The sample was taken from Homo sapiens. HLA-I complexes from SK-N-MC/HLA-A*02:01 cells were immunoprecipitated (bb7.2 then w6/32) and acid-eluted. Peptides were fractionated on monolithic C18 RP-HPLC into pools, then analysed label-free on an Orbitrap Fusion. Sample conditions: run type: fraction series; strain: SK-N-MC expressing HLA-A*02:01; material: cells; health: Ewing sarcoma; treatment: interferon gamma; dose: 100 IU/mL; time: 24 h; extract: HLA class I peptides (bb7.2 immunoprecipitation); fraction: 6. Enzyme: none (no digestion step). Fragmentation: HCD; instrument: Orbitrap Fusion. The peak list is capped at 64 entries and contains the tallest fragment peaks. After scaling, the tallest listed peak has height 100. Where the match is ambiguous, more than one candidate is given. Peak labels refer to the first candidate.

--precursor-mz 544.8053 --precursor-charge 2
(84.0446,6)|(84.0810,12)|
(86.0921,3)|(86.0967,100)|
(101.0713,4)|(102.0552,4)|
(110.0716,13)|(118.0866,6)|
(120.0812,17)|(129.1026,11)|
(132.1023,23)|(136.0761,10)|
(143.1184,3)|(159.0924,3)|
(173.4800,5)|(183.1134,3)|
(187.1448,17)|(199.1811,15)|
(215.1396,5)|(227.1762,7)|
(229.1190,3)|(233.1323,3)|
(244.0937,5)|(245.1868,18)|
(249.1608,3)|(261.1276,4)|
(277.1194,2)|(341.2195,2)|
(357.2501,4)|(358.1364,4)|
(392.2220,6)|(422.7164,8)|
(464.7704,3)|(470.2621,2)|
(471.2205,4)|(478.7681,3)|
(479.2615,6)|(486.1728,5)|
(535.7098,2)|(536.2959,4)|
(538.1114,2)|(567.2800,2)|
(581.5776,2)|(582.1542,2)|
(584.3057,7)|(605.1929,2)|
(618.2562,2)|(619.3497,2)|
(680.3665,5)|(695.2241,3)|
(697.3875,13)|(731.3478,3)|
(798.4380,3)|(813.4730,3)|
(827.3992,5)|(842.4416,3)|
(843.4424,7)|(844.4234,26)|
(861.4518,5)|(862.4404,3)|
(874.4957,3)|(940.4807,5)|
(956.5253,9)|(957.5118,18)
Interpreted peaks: 132.1023 y1; 245.1868 y2; 392.2220 y3; 619.3497 y5; 862.4404 y7; 227.1762 b2; 341.2195 b3; 470.2621 b4; 584.3057 b5; 697.3875 b6; 844.4234 b7; 957.5118 b8; 798.4380 y7-CH4SO; 567.2800 b5-NH3; 680.3665 b6-NH3; 827.3992 b7-NH3; 940.4807 b8-NH3; 199.1811 a2; 536.2959 p-NH3^2; 233.1323 int IM[+15.9949]-CO; 244.0937 int NE; 261.1276 int IM[+15.9949]; 358.1364 int NEN; 471.2205 int LNEN; 84.0446 E-H2O immonium; 86.0967 L/I immonium; 102.0552 E immonium
Likeliest peptide: LLNENIM[+15.9949]LL (99%)
Molecular formula: C48H85N11O15S
Calculated monoisotopic mass: 1087.5947 Da
Matched intensity: 60%
Bonds covered: 7 of 8
Protein match: 26S proteasome non-ATPase regulatory subunit 12 (PSMD12, O00232)
Protein's organism: Homo sapiens
Order taken from the database: none